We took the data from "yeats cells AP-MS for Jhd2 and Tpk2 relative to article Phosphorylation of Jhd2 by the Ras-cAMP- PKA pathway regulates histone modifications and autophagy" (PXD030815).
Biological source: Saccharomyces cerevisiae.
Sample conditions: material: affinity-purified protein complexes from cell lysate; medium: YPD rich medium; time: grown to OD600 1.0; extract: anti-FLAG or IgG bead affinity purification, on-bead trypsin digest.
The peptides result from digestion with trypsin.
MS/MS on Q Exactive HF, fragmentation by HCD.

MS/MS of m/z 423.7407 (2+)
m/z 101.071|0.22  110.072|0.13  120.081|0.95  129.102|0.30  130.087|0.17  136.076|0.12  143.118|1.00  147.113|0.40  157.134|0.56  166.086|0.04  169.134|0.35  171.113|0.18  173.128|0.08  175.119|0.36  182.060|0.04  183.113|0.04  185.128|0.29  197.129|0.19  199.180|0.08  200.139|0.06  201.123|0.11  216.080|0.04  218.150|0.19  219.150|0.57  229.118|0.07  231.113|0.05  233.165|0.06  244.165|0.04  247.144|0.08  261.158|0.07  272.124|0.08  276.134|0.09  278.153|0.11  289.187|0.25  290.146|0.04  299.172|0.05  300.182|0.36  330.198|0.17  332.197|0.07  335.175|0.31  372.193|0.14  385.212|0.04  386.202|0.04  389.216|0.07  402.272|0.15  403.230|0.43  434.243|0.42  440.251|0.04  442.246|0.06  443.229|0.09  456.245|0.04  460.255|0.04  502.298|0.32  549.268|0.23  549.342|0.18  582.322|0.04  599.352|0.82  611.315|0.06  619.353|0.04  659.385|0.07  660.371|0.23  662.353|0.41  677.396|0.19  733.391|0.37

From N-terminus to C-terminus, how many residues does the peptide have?
Residues: 8.

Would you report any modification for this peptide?
No, none to report.

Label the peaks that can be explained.
147.113 -> y1 +K | 278.153 -> y2 +M | 335.175 -> y3 +G | 434.243 -> y4 +V | 549.268 -> y5 +D | 662.353 -> y6 +I | 733.391 -> y7 +A | 185.128 -> b2 +LA | 129.102 -> y1-H2O | 130.087 -> y1-NH3 | 157.134 -> a2 | 272.124 -> int(DVG)

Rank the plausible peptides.
LAIDVGMK
Assignment confidence: 0.99
Lower-ranked matches: none in contention